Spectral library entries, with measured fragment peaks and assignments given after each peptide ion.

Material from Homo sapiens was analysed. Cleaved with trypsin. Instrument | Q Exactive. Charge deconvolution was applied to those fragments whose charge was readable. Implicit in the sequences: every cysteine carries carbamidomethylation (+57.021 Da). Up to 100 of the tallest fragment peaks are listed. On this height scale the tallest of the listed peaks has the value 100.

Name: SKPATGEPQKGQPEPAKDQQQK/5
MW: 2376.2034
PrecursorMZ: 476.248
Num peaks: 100
101.072 6 Imm-Q
102.055 18 Imm-E
110.072 7
115.087 11
120.081 3
127.087 2
129.066 4
129.102 100 y1-H2O
130.050 4
130.087 5 y1-NH3
131.082 2
141.065 2
141.102 11
147.077 2
147.113 7 y1
158.094 1
159.077 6
167.056 5
169.061 3
169.097 10
170.045 4
171.077 2
171.113 2
173.129 3
175.120 10
186.088 3
187.072 6
189.087 2
195.113 3
198.124 8 b2-H2O
199.108 9 b2-NH3
212.103 3
216.134 15 b2
220.137 1
221.085 5
225.043 4
226.119 12
227.102 10
234.135 3 b5-H2O(2+)
239.095 17
239.150 2
240.134 4
247.709 2
256.155 5
270.145 5 int PAT
272.173 5
288.118 4 int TGE
295.103 14
297.157 4
299.062 7
313.114 3
314.184 3 int QKG
315.174 4
327.167 8 b7-H2O(2+)
354.215 3 int PQK
368.155 2
369.123 18
369.201 5
375.182 3
383.198 6
387.709 3 y6(2+)
412.219 3 int PAKD
421.222 2
423.227 3 y7(2+)
428.214 3
438.199 3
456.211 9 int PATGE
463.745 3
468.238 2
514.265 6 y4-NH3
531.282 10
531.607 3
539.293 5 int PQKGQ
540.283 2
541.288 5 b11(2+)
558.289 2
563.965 3
605.318 2 b12(2+)
615.293 2
621.261 9
632.317 1
646.315 11 y5
651.319 2
663.311 3
671.335 2 b7
673.339 3
741.377 16
765.386 2
774.405 7 y6
797.395 3
845.437 4
942.501 63 y8
942.515 7
953.456 44
1168.596 7 y10
1197.522 13
1325.624 3
1353.671 5 y12
1481.761 6 y13
1706.882 26 y15
Match probability: 0.99

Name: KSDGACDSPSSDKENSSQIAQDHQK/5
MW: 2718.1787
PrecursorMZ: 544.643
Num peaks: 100
101.071 33 Imm-Q
102.055 16 Imm-E
110.072 20 Imm-H
112.051 9
115.050 5
115.087 7
116.017 22
116.071 7
129.066 21 int GA
129.103 91 y1-H2O
130.050 7
130.086 15 y1-NH3
133.043 51 Imm-C(cam)
136.062 7
136.076 5
139.087 5
141.102 5
147.076 7 int SS-CO
147.113 20 y1
154.050 4
155.082 4
157.061 22 int SS-H2O
157.098 30 int SP-CO
167.081 6 int SP-H2O
173.092 8
173.129 5
175.072 19 int SS
175.119 16
185.056 11 int SD-H2O
185.092 23 int SP
198.088 5 int SQ-H2O
202.083 7 int NS
203.067 14 int SD
203.103 15
207.111 6
216.098 12 int SQ
222.121 6
223.109 6
226.119 9
230.113 7 b5(2+)
237.136 5
240.135 10
244.093 10 int EN
244.129 5 int DK
244.166 10
254.114 7
257.161 8 y2-H2O
258.145 11 y2-NH3
272.163 9
275.171 8 y2
276.064 14 int CD
319.650 6 y5-NH3(2+)
327.165 4
331.126 7 int ENS
331.161 10 b3
345.086 4 int CDS-H2O
363.097 11 int CDS
371.165 4
381.152 6 int QDH
387.151 9 int DSPS
388.185 17 b4
388.648 5
404.124 5 int DGAC
411.159 6 b8(2+)
412.230 26 y3
441.212 6 b5-H2O
459.222 66 b5
466.203 9
475.218 13
475.732 15 y8-NH3(2+)
476.159 6
477.251 6
484.671 12
492.816 9
527.259 12 y4
538.607 8
580.246 10
619.253 24 b6
637.304 11 y5-H2O
638.294 9 y5-NH3
648.280 5
655.318 16 y5
662.291 6
708.342 5 y6-H2O
709.319 6 y6-NH3
726.355 100 y6
734.274 38 b7
814.382 5 y14(2+)
828.359 6
839.433 21 y7
892.909 6 y16-NH3(2+)
951.482 26
1024.427 17 b20-NH3(2+)
1043.438 15
1060.447 10
1069.468 10
1631.699 12
1714.794 10 y15
1801.823 13 y16
1898.881 25 y17
Match probability: 0.99

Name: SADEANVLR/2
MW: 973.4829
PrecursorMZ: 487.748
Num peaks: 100
100.113 3
101.072 8
102.056 7 Imm-E
104.053 2
105.066 2
110.072 3
112.087 3 Imm-R-NH3
113.071 2
115.050 2
115.087 3
116.071 3
120.081 32
129.066 6
129.103 19
130.050 2
130.087 8
131.082 100 a2
133.043 3
136.076 7
141.066 4 b2-H2O
147.113 11
155.082 4
157.134 9
158.093 5 y1-NH3
159.077 49 b2
169.134 4
171.077 2
173.092 2
175.119 40 y1
177.103 2
181.061 3
183.077 3
185.056 2
185.128 2
185.165 15 int VL-CO
187.072 4 int AD
187.108 5
187.144 2
197.129 6
199.071 3
199.182 2
200.103 3
201.124 2
202.083 3
202.119 2
205.098 2
213.160 4 int VL
214.118 2 int NV
215.139 2
216.099 5
217.081 9 int DE-CO
219.114 4
225.123 2
226.119 2
236.140 2
239.114 3
240.099 5
240.135 2
241.646 2
245.077 13 int DE
258.145 7
261.154 4
271.176 5 y2-NH3
274.104 13 b3
284.159 4
288.204 11 y2
298.104 2 int ADE-H2O
304.163 3
315.204 2
316.114 5 int ADE
335.193 2
356.204 3
387.271 5 y3
412.256 11
416.261 2
422.240 2
427.242 3
457.278 5
473.282 3
484.276 3
501.314 18 y4
510.277 8
528.287 2
529.222 2
555.322 2 y5-NH3
571.329 3
572.352 41 y5
605.313 6
618.360 3
630.287 2
661.344 2
683.385 7 y6-H2O
701.398 28 y6
718.397 4
760.399 13
770.381 3
771.366 2
799.401 4 y7-NH3
816.420 57 y7
956.504 8
Match probability: 0.99